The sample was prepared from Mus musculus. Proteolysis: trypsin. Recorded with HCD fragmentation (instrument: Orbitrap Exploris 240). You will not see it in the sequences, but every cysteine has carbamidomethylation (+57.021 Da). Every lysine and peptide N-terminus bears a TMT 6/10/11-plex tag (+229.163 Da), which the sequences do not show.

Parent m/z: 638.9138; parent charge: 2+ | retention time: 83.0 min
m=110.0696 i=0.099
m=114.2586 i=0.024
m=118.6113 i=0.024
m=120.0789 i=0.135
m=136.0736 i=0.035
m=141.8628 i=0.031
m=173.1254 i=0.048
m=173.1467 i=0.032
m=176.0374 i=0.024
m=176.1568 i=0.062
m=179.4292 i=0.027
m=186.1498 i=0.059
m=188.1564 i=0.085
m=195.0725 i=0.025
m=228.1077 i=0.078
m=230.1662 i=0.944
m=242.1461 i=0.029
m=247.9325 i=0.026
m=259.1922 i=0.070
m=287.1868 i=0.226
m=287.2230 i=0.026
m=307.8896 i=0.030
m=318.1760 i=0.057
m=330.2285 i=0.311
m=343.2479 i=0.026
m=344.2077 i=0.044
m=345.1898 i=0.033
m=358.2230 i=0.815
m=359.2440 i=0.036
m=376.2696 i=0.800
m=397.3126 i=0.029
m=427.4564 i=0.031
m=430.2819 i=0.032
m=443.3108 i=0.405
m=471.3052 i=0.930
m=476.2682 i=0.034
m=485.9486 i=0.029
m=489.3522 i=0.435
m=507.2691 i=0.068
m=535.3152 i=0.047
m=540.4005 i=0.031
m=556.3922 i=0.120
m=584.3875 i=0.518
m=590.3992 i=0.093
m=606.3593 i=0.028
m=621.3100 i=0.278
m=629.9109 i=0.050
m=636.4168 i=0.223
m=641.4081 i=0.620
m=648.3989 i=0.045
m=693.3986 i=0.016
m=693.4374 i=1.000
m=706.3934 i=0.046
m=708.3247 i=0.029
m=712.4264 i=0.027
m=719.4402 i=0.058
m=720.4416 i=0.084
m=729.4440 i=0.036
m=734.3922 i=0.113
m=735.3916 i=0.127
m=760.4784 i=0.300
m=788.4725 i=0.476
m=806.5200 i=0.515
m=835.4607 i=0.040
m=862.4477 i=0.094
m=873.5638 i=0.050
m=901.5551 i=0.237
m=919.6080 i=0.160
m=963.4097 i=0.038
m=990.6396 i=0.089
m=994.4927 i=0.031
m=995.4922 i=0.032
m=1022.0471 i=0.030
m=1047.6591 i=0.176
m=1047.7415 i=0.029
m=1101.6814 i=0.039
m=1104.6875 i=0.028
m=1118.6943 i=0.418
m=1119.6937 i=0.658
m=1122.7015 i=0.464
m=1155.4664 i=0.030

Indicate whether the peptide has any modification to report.
No modifications to list.

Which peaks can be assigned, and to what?
mz,ion
376.27,y1
489.35,y2
636.42,y3
693.44,y4
806.52,y5
919.61,y6
990.64,y7
287.19,b1
358.22,b2
471.31,b3
584.39,b4
641.41,b5
788.47,b6
901.56,b7
359.24,y1-NH3
259.19,a1
330.23,a2
443.31,a3
556.39,a4
760.48,a6
873.56,a7
629.91,p-H2O(2+)
318.18,internal IGF
120.08,immonium F
230.17,tag ion

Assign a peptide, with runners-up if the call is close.
1. GAIIGFLK (confidence 99%)

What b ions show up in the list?
b1, b2, b3, b4, b5, b6 and b7.

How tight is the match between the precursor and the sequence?
Theoretical m/z = 638.9233, thus error = -14.9 ppm.

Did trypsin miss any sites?
It has none.

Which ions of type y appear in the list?
y1, y2, y3, y4, y5, y6 and y7.